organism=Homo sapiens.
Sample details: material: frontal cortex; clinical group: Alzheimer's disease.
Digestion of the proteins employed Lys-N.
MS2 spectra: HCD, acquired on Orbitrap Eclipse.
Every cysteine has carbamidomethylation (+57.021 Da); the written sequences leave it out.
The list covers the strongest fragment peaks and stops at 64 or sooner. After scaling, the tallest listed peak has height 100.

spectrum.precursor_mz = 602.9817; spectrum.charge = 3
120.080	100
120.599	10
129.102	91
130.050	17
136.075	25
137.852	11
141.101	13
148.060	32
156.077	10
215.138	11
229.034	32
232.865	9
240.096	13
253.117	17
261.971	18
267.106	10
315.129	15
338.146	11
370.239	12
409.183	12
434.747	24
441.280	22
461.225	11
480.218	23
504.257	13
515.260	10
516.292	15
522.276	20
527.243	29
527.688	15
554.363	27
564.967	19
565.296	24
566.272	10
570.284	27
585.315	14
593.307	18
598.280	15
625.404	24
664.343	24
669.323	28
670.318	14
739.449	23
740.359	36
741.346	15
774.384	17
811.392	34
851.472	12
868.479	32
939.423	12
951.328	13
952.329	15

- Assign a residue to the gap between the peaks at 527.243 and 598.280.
  The gap comes to 71.037. The residue that fits is alanine (A), residue mass 71.037.

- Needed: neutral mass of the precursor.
  The m/z less the proton mass (1.00728), all multiplied by 3, is 1805.923 Da.

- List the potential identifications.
  KLQALANEQAAAAHELE (confidence 99%)

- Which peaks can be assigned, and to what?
  y1 = 148.060, y4 = 527.243, y5 = 598.280, y6 = 669.323, y7 = 740.359, y8 = 811.392, b3 = 370.239, b4 = 441.280, b5 = 554.363, b6 = 625.404, b7 = 739.449, b8 = 868.479, b8 2+ = 434.747, y1-H2O = 130.050, y9-H2O 2+ = 461.225, y15-H2O 2+ = 774.384, b8-NH3 = 851.472, internal-ANE = 315.129, internal-AHE = 338.146, internal-AAHE = 409.183

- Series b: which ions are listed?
  b3, b4, b5, b6, b7 and b8.

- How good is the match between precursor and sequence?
  Referenced to the computed m/z of 602.9830, the error is -2.2 ppm.

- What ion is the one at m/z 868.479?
  That's b8 at m/z 868.479, in other words the first 8 residues (KLQALANE), charge 1+.